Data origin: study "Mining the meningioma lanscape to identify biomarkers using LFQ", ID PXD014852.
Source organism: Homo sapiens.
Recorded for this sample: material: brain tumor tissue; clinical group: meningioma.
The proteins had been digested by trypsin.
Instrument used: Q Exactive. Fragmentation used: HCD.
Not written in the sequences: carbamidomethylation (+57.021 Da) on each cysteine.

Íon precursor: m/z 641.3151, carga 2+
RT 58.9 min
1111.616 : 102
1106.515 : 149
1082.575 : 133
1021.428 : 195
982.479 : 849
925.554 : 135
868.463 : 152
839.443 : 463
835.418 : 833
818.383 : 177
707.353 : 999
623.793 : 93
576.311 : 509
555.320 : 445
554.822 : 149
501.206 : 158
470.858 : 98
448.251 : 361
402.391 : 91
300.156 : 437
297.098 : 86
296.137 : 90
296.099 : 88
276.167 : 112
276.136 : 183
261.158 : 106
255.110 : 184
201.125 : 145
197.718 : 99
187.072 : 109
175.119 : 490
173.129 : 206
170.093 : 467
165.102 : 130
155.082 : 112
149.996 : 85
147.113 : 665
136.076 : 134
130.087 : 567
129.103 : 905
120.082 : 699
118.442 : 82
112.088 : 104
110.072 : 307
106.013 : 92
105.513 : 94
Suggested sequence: ADIFQMQATTR [very strong, 99%]
Chemical formula: C54H88N16O18S; Error: -2.1 ppm; Share of listed intensity explained: 46%; Backbone bonds with an ion: 8 of 10; Neutral mass: 1280.616 Da; Order taken from the database: A1-D2, A8-T9
Assignments:
112.09 imm. R-NH3
120.08 imm. F
175.12 y1
187.07 b2
261.16 IF internal
276.14 FQ internal
276.17 y2
300.16 b3
448.25 y4
576.31 y5
707.35 y6
818.38 y7-NH3
835.42 y7
982.48 y8